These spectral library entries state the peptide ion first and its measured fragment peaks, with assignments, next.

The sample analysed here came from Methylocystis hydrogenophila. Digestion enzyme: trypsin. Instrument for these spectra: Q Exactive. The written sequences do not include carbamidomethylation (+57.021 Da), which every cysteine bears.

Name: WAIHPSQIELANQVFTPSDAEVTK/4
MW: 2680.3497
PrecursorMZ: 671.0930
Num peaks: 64
186.087 7 internal AN
197.128 6
215.139 7 internal IE-CO
226.083 6
230.128 5 a2
243.109 18 internal NQ
243.134 9 internal IE
248.161 9 y2
251.150 5 internal IH
258.123 6 b2
314.144 12 internal ANQ
322.187 5 internal AIH
342.178 5 internal NQV
347.229 5 y3
393.189 6
401.703 6 b7-H2O 2+
402.198 9 b7-NH3 2+
410.708 9 b7 2+
413.213 5 internal ANQV
427.230 8 internal LANQ
453.255 6
463.247 5
465.232 4 y9-H2O 2+
467.249 4 b8 2+
491.246 7
508.267 12 b4
523.256 5 b9-NH3 2+
531.773 11 b9 2+
538.262 5
538.767 24 y10-H2O 2+
547.309 7 y5
555.278 4 internal PSQIE
588.305 10
643.326 6
643.822 11
652.334 4 y12-H2O 2+
657.321 5
692.342 9 b6
700.842 4
709.355 11 y13-H2O 2+
730.303 6
736.361 5 b13-NH3 2+
744.871 7
745.375 8
749.366 9 y7
801.410 5 y15-H2O 2+
802.400 8 b7-H2O
803.385 14 b7-NH3
805.418 5
820.410 37 b7
829.370 12
846.420 8 y8
876.449 6
916.467 7 b8-NH3
929.451 5 y9-H2O
933.493 17 b8
957.453 8
989.547 5
1045.507 10 b9-NH3
1062.537 24 b9
1065.491 6
1076.525 100 y10-H2O
1175.598 35
1286.626 5
Certainty: high, 99%

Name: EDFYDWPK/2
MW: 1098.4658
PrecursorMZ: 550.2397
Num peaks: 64
84.045 12 imm E-H2O
84.081 12 imm K-NH3
86.097 51
88.040 4 imm D
101.071 5
102.055 14 a1
104.053 5
110.072 18
116.071 5
120.081 100 imm F
129.103 17 y1-H2O
130.065 5
130.086 8 y1-NH3
136.076 58 imm Y
141.102 5
143.118 3
145.097 11
146.060 3
147.113 17 y1
155.082 5
157.134 4
159.092 11 imm W
159.113 3
169.097 6
173.092 8
175.119 11
181.061 8
183.055 12
183.149 2
185.165 4
187.108 5
188.104 2
197.129 3
199.072 12
199.181 3
200.103 3
201.124 3
207.113 3
215.139 4
217.082 8 a2
226.155 9 y2-H2O
227.067 11 b2-H2O
232.140 6
233.165 4
235.108 4
244.166 59 y2
245.077 12 b2
279.097 3 internal YD
283.144 8
328.129 3
346.138 2
374.135 4 b3-H2O
426.166 8 internal DFY
430.245 19 y3
491.191 4
545.272 24 y4
618.356 3
646.319 2
648.343 4
708.334 30 y5
722.319 3
779.389 2
855.399 12 y6
880.427 7
Certainty: high, 99%